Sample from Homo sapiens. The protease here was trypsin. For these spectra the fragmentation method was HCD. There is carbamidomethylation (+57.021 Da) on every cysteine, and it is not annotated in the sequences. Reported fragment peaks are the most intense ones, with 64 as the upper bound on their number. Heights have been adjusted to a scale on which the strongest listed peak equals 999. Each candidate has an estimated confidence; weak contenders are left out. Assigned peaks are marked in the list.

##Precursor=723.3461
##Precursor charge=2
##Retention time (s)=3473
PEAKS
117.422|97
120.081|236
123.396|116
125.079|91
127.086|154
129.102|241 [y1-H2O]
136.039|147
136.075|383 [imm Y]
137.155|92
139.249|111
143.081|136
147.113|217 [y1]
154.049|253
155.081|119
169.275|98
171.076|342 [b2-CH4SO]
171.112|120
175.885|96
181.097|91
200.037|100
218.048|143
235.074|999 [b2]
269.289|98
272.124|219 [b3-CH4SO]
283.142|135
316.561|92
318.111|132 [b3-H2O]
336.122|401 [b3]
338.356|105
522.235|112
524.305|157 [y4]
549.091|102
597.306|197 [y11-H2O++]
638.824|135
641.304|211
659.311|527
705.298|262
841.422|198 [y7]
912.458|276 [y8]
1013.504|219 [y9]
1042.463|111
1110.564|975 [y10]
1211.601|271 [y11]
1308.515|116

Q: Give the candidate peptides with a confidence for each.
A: SM[Oxidation]TPTATSETYLK
ID confidence: 0.99